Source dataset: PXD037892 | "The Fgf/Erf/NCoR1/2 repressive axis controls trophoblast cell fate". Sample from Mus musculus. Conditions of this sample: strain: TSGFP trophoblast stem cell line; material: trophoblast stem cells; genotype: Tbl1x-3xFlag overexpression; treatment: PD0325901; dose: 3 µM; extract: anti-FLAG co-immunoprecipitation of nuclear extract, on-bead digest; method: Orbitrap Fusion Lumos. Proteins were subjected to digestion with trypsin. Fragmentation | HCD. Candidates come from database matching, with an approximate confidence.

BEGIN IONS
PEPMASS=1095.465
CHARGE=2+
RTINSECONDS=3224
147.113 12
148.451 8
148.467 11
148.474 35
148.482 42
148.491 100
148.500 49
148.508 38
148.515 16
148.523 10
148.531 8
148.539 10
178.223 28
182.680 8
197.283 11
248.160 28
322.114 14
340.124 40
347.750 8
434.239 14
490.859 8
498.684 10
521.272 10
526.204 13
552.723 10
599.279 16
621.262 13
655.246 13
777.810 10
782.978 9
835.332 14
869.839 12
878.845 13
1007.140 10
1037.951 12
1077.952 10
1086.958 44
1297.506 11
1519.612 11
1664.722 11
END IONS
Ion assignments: 147.113 y(1); 248.160 y(2); 322.114 b(3)-H2O; 340.124 b(3); 434.239 y(3); 521.272 y(4); 526.204 b(4); 655.246 b(5); 835.332 b(14)++; 869.839 b(15)-H2O++; 878.845 b(15)++; 1037.951 y(17)++; 1086.958 parent-NH3++; 1664.722 y(14)
Leading candidate: DSHWEENRNENSGNSWTK
Confidence in the match: very high
Modifications: none; Molecular formula: C90H128N30O35; Monoisotopic mass: 2188.9158 Da; Protein's organism: Mus musculus